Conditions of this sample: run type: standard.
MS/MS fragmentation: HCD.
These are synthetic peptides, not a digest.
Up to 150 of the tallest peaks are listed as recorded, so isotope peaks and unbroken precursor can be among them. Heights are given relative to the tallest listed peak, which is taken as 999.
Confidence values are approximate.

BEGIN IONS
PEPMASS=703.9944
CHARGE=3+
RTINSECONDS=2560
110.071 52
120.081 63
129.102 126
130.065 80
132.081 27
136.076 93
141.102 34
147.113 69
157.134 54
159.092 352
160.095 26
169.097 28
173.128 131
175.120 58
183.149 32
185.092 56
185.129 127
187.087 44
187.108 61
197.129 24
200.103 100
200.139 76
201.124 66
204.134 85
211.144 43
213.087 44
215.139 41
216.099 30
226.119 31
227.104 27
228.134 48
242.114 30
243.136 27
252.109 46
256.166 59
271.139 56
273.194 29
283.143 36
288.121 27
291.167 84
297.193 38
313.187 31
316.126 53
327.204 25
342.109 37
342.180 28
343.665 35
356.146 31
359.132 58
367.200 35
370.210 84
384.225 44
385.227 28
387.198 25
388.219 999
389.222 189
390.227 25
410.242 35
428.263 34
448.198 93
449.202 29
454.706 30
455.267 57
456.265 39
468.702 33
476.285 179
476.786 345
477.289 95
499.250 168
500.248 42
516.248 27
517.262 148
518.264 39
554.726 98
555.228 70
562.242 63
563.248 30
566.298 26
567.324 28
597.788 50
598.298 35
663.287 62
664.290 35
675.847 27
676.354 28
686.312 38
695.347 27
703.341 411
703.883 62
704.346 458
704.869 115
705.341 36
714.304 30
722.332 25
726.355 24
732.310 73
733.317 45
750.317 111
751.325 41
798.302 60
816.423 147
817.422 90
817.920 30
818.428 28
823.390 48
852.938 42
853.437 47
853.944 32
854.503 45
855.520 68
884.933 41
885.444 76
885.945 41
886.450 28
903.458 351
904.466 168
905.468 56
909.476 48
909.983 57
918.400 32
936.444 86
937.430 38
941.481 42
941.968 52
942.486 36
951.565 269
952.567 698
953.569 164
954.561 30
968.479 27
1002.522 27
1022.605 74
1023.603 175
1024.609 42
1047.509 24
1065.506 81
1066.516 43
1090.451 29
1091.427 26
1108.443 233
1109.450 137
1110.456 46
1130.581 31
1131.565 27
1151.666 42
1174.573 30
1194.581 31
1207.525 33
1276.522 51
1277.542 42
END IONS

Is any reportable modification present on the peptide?
No modification to report.

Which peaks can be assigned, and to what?
147.11	y1
204.13	y2
291.17	y3
388.22	y4
517.26	y5
816.42	y7
903.46	y8
1002.52	y9
1174.57	y11
448.20	b3
562.24	b4
663.29	b5
750.32	b6
468.70	b7²⁺
1108.44	b9
554.73	b9²⁺
1207.53	b10
129.10	y1-H2O
187.11	y2-NH3
370.21	y4-H2O
499.25	y5-H2O
686.31	y6-NH3
343.67	y6-NH3²⁺
885.44	y8-H2O
732.31	b6-H2O
918.40	b7-H2O
1090.45	b9-H2O
1091.43	b9-NH3
1276.52	b11-H2O
283.14	a2
173.13	internal-SL-CO
185.09	internal-PS
201.12	internal-SL
216.10	internal-NT
227.10	internal-EP
242.11	internal-PSG
252.11	internal-HN
516.25	internal-SLWE
110.07	imm H
120.08	imm F
136.08	imm Y
159.09	imm W
160.10	imm W 13C
389.22	y4 13C
390.23	y4 13C2
449.20	b3 13C
500.25	y5-H2O 13C
518.26	y5 13C
555.23	b9²⁺ 13C
563.25	b4 13C
664.29	b5 13C
733.32	b6-H2O 13C
751.33	b6 13C
817.42	y7 13C
818.43	y7 13C2
886.45	y8-H2O 13C
904.47	y8 13C
905.47	y8 13C2
1109.45	b9 13C
1110.46	b9 13C2

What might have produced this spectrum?
YFHNTSWGDVSLWEPSGK
Certainty: confident, 99%